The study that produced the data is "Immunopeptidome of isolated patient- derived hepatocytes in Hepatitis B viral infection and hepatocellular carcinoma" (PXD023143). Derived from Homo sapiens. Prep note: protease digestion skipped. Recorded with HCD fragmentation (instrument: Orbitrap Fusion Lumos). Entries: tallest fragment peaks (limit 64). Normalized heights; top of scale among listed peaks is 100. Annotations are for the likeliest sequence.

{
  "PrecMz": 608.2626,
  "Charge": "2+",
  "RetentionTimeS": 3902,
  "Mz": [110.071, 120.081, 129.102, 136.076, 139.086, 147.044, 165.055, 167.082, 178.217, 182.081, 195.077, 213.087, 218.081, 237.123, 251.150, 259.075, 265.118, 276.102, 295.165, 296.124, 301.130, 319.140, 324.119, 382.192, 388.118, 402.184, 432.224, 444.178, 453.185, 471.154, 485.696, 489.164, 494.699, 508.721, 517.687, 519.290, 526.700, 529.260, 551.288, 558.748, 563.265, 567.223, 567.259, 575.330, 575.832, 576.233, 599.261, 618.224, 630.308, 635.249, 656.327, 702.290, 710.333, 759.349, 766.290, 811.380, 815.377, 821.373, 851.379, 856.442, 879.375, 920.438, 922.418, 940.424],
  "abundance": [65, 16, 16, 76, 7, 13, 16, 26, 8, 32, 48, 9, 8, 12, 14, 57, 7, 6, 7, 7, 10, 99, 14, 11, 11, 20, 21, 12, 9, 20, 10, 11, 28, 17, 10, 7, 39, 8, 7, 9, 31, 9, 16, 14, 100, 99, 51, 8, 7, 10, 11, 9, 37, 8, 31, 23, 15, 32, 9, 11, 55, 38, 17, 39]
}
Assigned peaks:
- immonium H, 110.071
- immonium F, 120.081
- immonium Y, 136.076
- y1, 182.081
- LH internal, 251.150
- b2-NH3, 259.075
- b2, 276.102
- y2-H2O, 301.130
- y2, 319.140
- MLH internal, 382.192
- b3-NH3, 388.118
- y3, 432.224
- b4-NH3, 489.164
- b8-H2O²⁺, 508.721
- FMLH internal, 529.260
- y4, 563.265
- precursor-H2O²⁺, 599.261
- b5-H2O, 635.249
- y5, 710.333
- b6-H2O, 766.290
- y6, 811.380
- b7-H2O, 879.375
- y7-H2O, 922.418
- y7, 940.424
Peptide: QM(ox)ETFMLHY, 99%
Modified residues: oxidation on M2
Molecular formula: C54H78N12O16S2
Calculated mass: 1214.5100 Da
Mass error: +0.5 ppm
Backbone bonds with an ion: 7 of 8
Source protein: Ras GTPase-activating-like protein IQGAP1 (IQGAP1, P46940)
Residues: 1611-1619
Neutral mass: 1214.511 Da
Stretches of unproven order: Q1-M2